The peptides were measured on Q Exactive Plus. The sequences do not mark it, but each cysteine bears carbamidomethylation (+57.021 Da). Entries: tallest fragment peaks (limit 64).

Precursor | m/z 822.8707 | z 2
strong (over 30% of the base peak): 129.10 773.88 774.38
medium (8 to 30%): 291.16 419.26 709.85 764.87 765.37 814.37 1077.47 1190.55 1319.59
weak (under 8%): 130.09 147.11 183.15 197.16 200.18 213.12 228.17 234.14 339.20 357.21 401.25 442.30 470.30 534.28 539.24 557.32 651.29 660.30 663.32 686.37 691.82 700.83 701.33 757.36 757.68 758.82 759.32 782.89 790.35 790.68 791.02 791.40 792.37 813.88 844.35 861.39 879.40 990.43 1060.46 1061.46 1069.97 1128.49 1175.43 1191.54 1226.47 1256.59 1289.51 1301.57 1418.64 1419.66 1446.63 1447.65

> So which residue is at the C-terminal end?
K = lysine.

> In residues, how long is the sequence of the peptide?
14 residues in total.

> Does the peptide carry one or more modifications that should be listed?
Yes. To report: phosphorylation on S7.

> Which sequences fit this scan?
KVELSES[Phospho]EEDKGSK [very likely, 90%]; alternatively KVELS[Phospho]ESEEDKGSK [long shot, 5%]

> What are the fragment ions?
y1-H2O at 129.10; y1-NH3 at 130.09; y1 at 147.11; a2 at 200.18; b2 at 228.17; y2 at 234.14; y3 at 291.16; b3-H2O at 339.20; b3 at 357.21; y4-H2O at 401.25; y4 at 419.26; a4 at 442.30; b4 at 470.30; y5 at 534.28; b5 at 557.32; y12-H3PO4²⁺ at 660.30; y6 at 663.32; b6 at 686.37; b13-H3PO4²⁺ at 700.83; y13²⁺ at 758.82; y13²⁺ M+1 at 759.32; precursor-H3PO4²⁺ at 773.88; precursor-H3PO4²⁺ M+1 at 774.38; y7 at 792.37; y8-H3PO4 at 861.39; y9-H3PO4 at 990.43; y10-H3PO4 at 1077.47; b10-H3PO4 at 1128.49; y10 at 1175.43; y11-H3PO4 at 1190.55; y11-H3PO4 M+1 at 1191.54; b10 at 1226.47; b11-H3PO4 at 1256.59; y12-H3PO4 at 1319.59; y13-H3PO4 at 1418.64; y13-H3PO4 M+1 at 1419.66

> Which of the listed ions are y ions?
y1, y2, y3, y4, y5, y6, y7, y10 and y13.

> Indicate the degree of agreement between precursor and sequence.
The computed m/z is 822.8718; the error is therefore -1.4 ppm.

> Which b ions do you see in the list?
b2, b3, b4, b5, b6 and b10.

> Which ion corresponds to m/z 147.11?
m/z: 147.11 | Ion: y1 | Description: the last residue (K), charge 1+